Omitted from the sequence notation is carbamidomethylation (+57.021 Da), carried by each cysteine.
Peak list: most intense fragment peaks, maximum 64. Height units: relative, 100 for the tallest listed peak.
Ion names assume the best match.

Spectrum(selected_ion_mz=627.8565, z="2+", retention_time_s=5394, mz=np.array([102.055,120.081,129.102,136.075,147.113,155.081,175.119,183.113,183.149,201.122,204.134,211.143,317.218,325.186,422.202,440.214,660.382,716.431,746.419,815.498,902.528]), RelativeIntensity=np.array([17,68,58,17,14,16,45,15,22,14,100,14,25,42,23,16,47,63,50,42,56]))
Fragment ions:
mz,ion
147.113,y1 +K
204.134,y2 +G
317.218,y3 +I
716.431,y7
815.498,y8 +V
902.528,y9 +S
440.214,b5
129.102,y1-H2O
422.202,b5-H2O
183.113,int(LS-H2O)
201.122,int(LS)
Putative IDs:
#1 [Gln->pyro-Glu]-QGALSVTNLAIGK	99%
Modified residues: cyclisation to pyroglutamate on the N-terminus | Molecular formula: C55H95N15O18 | Monoisotopic mass: 1253.6980 Da | Precursor mass error: +0.4 ppm | Intensity explained: 56% | Bond coverage: 6 of 12 | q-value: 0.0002

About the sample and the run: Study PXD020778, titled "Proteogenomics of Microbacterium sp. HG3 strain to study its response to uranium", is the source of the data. The sample analysed here came from Microbacterium sp. Conditions of this sample: strain: HG3. Proteins were subjected to digestion with trypsin. The mass spectrometer used for acquisition was Q Exactive HF.